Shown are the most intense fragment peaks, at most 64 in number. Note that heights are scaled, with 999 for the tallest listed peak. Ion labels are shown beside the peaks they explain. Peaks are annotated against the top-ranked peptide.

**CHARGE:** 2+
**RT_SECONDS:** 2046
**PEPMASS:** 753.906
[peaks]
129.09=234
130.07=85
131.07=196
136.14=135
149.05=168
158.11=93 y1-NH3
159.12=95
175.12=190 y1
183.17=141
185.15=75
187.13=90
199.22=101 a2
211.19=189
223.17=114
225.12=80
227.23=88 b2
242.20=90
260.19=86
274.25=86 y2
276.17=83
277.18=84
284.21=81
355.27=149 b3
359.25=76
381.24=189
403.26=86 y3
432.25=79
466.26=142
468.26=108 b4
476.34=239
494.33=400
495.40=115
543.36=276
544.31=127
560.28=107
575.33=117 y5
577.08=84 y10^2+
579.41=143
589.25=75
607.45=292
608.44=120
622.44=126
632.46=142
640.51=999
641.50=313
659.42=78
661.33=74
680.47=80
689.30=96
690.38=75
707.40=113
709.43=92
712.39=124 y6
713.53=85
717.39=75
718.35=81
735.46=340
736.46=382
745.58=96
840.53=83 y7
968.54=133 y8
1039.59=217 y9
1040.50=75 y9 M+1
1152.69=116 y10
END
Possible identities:
1. LLQLAQQHGDEVR (0.99)
Mods: none | Calculated monoisotopic mass: 1505.7950 Da | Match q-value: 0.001 | Precursor neutral mass: 1505.797 Da | Residues whose order the peaks leave open: G9-D10

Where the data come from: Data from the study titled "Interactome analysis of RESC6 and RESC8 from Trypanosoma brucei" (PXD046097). In terms of species, the sample is from Trypanosoma brucei. Sample details: strain: procyclic form 29-13; material: mitochondrial extract; extract: streptavidin pulldown of biotinylated proteins; genotype: RESC8-TurboID, RESC14 RNAi. The sample was digested using trypsin. How were the spectra acquired? On Orbitrap Fusion Lumos, using HCD. Expect fragment mass errors of up to 0.5 m/z.